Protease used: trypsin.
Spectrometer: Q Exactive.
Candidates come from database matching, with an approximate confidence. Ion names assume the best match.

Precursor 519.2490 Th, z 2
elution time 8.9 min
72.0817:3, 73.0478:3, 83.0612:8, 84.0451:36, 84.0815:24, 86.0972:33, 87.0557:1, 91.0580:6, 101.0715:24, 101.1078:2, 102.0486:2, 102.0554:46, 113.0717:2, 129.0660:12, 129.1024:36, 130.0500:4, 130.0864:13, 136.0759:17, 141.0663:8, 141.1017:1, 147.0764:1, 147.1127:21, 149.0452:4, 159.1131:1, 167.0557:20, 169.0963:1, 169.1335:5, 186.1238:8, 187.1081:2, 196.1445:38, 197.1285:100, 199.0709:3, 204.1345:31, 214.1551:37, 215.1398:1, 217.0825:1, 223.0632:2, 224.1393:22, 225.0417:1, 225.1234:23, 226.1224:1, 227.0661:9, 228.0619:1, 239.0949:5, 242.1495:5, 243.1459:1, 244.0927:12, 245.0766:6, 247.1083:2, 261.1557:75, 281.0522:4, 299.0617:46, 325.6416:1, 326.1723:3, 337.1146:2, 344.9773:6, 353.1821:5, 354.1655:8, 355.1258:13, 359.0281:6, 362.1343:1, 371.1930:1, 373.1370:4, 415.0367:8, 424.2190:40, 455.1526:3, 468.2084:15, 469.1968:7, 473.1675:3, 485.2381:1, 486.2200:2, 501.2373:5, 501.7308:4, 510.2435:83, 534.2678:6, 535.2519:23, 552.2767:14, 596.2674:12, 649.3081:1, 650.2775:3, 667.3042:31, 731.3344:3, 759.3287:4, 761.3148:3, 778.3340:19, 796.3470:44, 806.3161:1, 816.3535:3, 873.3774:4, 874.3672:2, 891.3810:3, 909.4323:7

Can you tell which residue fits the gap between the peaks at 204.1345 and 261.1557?
It works out to 57.0212, which fits glycine (G) (residue mass 57.0215).

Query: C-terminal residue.
It is lysine (K).

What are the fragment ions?
84.0451 (imm E-H2O) | 84.0815 (imm K-NH3) | 86.0972 (imm L/I) | 101.0715 (a1) | 101.1078 (imm K) | 102.0554 (imm E) | 129.1024 (y1-H2O) | 130.0864 (y1-NH3) | 136.0759 (imm Y) | 147.1127 (y1) | 186.1238 (y2-H2O) | 187.1081 (y2-NH3) | 204.1345 (y2) | 214.1551 (a2) | 217.0825 (internal ED-CO) | 224.1393 (b2-H2O) | 225.1234 (b2-NH3) | 227.0661 (internal ED-H2O) | 242.1495 (b2) | 243.1459 (y3-H2O) | 244.0927 (internal DQ) | 245.0766 (internal ED) | 261.1557 (y3) | 325.6416 (y6-NH3++) | 353.1821 (b3-H2O) | 354.1655 (b3-NH3) | 355.1258 (internal EDQ-H2O) | 371.1930 (b3) | 373.1370 (internal EDQ) | 424.2190 (y4) | 468.2084 (b4-H2O) | 469.1968 (b4-NH3) | 486.2200 (b4) | 510.2435 (prec-H2O++) | 535.2519 (y5-NH3) | 552.2767 (y5) | 596.2674 (b5-H2O) | 650.2775 (y6-NH3) | 667.3042 (y6) | 759.3287 (b6-H2O) | 778.3340 (y7-H2O) | 796.3470 (y7) | 816.3535 (b7-H2O) | 873.3774 (b8-H2O) | 891.3810 (b8) | 909.4323 (y8)

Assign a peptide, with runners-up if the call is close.
QLEDQYGGK (prob. 0.99)

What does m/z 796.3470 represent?
m/z 796.3470, ion y7, the last 7 residues (EDQYGGK), charge 1+.